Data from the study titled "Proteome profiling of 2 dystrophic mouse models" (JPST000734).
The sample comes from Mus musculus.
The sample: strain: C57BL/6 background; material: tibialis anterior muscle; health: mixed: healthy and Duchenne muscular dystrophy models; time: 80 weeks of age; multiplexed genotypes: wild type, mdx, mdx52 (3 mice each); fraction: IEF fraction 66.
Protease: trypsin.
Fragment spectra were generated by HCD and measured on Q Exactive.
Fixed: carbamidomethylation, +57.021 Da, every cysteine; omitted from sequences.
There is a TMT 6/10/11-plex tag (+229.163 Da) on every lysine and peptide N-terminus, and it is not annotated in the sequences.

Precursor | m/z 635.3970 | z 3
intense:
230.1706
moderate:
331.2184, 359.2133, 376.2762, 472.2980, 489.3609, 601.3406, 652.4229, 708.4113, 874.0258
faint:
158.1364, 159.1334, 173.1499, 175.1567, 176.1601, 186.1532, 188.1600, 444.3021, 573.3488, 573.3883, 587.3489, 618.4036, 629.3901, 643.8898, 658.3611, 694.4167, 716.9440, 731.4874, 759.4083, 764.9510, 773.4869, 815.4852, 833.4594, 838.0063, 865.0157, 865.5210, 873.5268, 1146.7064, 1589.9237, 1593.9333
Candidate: ELEGTGKLEIK - confident
Mass error: +4.9 ppm
Explained intensity: 72%
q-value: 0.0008
Protein match: Titin (Ttn, A2ASS6)
Residues: 23290-23300
Residues the ladder does not order: G6-K7
Ion assignments:
ion	m/z
tag ion	230.17
a(1)	331.22
b(1)	359.21
y(1)	376.28
a(2)	444.30
b(2)	472.30
y(2)	489.36
a(3)	573.35
y(6)^2	573.39
b(7)^2	587.35
b(3)	601.34
y(3)	618.40
precursor-H2O^3	629.39
b(8)^2	643.89
y(8)^2	652.42
b(4)	658.36
b(9)^2	708.41
y(9)^2	716.94
y(4)	731.49
b(5)	759.41
b(10)^2	764.95
y(10)^2	773.49